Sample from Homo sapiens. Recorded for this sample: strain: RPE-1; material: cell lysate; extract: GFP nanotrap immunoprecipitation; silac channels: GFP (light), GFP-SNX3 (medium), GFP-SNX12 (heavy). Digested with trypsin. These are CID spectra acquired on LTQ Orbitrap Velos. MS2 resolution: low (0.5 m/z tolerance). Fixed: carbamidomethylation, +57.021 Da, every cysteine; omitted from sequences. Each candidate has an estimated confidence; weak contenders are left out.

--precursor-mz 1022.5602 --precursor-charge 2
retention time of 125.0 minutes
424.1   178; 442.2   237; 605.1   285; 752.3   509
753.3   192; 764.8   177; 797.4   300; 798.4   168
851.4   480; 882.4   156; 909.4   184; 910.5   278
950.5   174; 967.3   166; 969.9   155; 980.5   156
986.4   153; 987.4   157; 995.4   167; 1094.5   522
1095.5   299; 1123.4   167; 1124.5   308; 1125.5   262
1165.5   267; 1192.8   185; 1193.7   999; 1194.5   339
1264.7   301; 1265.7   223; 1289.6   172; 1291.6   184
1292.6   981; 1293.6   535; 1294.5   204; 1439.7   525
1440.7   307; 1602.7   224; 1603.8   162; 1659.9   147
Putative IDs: {"IISSDR(+10.01)DLLAVVFYGTEK(+8.01)": "99%"}
Mods: a heavy SILAC label on R6 and a heavy SILAC label on K18
Chemical formula: C80[13C]12H148N16[15N]6O29
Calculated monoisotopic mass: 2043.1007 Da
Mass error: +2.5 ppm
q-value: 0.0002
Precursor neutral mass: 2043.106 Da
Peak labels:
| m/z | ion |
|---|---|
| 1193.7 | b11 |
| 1292.6 | b12 |
| 1293.6 | b12 13C |
| 1439.7 | b13 |
| 1094.5 | b10 |
| 752.3 | y6 |
| 851.4 | y7 |
| 1194.5 | b11 13C |
| 1440.7 | b13 13C |
| 797.4 | b7 |
| 1095.5 | b10 13C |
| 605.1 | y5 |
| 910.5 | b8 |
| 442.2 | y4 |
| 1602.7 | b14 |
| 753.3 | y6 13C |
| 909.4 | y16++ |
| 424.1 | y4-H2O |
| 764.8 | y13++ |
| 950.5 | y8 |
| 798.4 | b7 13C |
| 995.4 | a9 |
| 1603.8 | b14 13C |
| 882.4 | a8 |
| 1659.9 | b15 |